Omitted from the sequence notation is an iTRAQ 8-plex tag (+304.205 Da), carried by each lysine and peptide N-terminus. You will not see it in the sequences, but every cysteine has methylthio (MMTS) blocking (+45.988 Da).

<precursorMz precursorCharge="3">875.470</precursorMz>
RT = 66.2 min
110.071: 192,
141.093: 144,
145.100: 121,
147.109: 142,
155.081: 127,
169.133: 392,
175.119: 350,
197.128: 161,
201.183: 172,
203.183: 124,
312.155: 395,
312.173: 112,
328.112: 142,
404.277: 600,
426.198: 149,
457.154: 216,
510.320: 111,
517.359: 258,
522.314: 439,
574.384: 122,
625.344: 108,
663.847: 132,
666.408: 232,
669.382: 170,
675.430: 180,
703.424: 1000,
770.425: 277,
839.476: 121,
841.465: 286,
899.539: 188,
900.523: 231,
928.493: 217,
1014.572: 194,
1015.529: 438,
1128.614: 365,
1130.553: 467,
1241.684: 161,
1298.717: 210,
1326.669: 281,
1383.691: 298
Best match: VLGEPVDNLGPVDSSATFPIHR
Chance of being right: 99%
PTMs: only the fixed ones
Chemical formula: C110[13C]7H186N31[15N]O36
Measured neutral mass: 2623.388 Da
Peptide ends: one end was not made by the enzyme
Identified fragments:
m/z 110.071: immonium H
m/z 155.081: int GP
m/z 169.133: int PV-CO
m/z 175.119: y_1
m/z 197.128: int PV
m/z 312.155: int PVD
m/z 312.173: y_2
m/z 404.277: b_1
m/z 426.198: int PVDN
m/z 517.359: b_2
m/z 522.314: y_4
m/z 574.384: b_3
m/z 663.847: y_12 2+
m/z 669.382: y_5
m/z 675.430: a_4
m/z 703.424: b_4
m/z 770.425: y_6
m/z 841.465: y_7
m/z 899.539: b_6
m/z 928.493: y_8
m/z 1014.572: b_7
m/z 1015.529: y_9
m/z 1128.614: b_8
m/z 1130.553: y_10
m/z 1241.684: b_9
m/z 1298.717: b_10
m/z 1326.669: y_12
m/z 1383.691: y_13

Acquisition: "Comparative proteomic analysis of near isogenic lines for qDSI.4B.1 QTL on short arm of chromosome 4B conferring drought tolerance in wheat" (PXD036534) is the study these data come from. Species of origin: Triticum aestivum. Sample conditions: strain: near-isogenic line pair qDSI.4B.1-8; material: flag leaf; time: 7 days after anthesis; fraction: 8. Digestion protease: trypsin. Source instrument: Q Exactive HF.